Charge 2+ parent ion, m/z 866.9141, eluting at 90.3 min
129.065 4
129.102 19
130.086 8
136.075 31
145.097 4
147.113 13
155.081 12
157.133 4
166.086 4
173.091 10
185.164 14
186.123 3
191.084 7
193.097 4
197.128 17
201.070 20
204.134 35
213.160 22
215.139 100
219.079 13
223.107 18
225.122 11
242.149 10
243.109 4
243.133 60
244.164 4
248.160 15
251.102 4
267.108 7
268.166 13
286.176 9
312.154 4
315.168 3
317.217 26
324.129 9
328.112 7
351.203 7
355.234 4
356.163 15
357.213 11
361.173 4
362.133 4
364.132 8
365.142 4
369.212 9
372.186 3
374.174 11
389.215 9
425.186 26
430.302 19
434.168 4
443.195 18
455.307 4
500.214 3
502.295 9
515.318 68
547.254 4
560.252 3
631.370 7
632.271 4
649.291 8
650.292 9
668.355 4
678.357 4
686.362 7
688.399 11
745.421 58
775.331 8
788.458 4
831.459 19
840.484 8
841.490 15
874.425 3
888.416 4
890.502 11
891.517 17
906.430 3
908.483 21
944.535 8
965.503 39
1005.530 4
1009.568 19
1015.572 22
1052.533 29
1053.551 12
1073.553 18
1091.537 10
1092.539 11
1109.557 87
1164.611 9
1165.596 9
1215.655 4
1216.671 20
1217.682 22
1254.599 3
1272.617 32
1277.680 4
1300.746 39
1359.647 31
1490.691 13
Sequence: EIMSYGSGYGGNSLLGK
Match confidence: almost certain
Modified residues: none
Chemical formula: C75H117N19O26S
Theoretical neutral mass: 1731.8138 Da
Matched intensity: 54%
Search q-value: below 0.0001
Order not shown by the fragments: E1-I2, N12-S13
Marked peaks: 147.113 y1, 204.134 y2, 317.217 y3, 430.302 y4, 631.370 y6, 688.399 y7, 745.421 y8, 908.483 y9, 965.503 y10, 1052.533 y11, 1109.557 y12, 1272.617 y13, 1359.647 y14, 1490.691 y15, 243.133 b2, 374.174 b3, 129.102 y1-H2O, 130.086 y1-NH3, 186.123 y2-H2O, 1091.537 y12-H2O, 1092.539 y12-NH3, 1254.599 y13-H2O, 225.122 b2-H2O, 356.163 b3-H2O, 443.195 b4-H2O, 215.139 a2, 191.084 internal-MS-CO, 201.070 internal-MS-H2O, 219.079 internal-MS, 223.107 internal-SY-CO, 251.102 internal-SY, 315.168 internal-NSL, 365.142 internal-YGSG, 372.186 internal-GNSL, 136.075 immonium Y

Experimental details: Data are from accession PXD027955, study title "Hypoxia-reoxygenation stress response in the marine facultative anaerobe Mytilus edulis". In terms of species, the sample is from Mytilus edulis. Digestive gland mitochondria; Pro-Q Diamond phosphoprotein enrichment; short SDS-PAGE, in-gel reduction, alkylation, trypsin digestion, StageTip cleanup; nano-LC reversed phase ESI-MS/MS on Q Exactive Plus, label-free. Recorded for this sample: material: digestive gland mitochondria; extract: phosphoprotein enrichment; treatment: hypoxia-reoxygenation (10 min anoxia, 15 min reoxygenation). The proteins were cleaved with trypsin.